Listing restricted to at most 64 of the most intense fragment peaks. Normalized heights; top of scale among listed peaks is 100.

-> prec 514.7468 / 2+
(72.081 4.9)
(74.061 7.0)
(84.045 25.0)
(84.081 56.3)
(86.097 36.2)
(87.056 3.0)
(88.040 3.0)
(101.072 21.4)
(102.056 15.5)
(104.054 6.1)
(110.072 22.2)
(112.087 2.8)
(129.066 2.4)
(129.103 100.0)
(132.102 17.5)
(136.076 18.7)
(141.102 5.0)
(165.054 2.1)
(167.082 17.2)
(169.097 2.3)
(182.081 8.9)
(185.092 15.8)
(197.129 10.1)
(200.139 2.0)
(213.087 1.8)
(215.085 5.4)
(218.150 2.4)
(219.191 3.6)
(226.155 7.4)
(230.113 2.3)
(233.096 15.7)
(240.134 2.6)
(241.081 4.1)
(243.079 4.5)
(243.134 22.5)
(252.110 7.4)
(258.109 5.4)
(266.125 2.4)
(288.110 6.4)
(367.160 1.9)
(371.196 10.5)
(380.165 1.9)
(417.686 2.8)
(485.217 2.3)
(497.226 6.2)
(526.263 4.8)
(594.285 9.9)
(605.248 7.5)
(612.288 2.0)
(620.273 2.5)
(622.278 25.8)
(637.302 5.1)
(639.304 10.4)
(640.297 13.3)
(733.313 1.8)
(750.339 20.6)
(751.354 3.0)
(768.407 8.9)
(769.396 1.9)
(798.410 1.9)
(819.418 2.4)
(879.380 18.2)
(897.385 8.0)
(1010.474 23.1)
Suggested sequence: EMKNHQEI (99%)
Theoretical neutral mass: 1027.4757 Da
Matched intensity: 51%
From protein: RING finger protein 214 (RNF214, Q8ND24)
Residues: 268-275
Protein's organism: Homo sapiens
Neutral mass: 1027.479 Da
Residues whose order the peaks leave open: E1-M2, K3-N4, Q6-E7
Identified fragments:
84.045  imm E-H2O
84.081  imm K-NH3
86.097  imm L/I
87.056  imm N
101.072  imm Q
102.056  a1
104.054  imm M
110.072  imm H
132.102  y1
233.096  a2
243.079  b2-H2O
243.134  y2-H2O
371.196  y3-H2O
485.217  b4-H2O
526.263  y4
622.278  b5-H2O
640.297  b5
750.339  b6-H2O
768.407  y6
879.380  b7-H2O
897.385  b7

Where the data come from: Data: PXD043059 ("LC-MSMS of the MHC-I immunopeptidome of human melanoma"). Sample origin: Homo sapiens. Which protease was used? None; the peptides were measured undigested. Acquisition was done on orbitrap.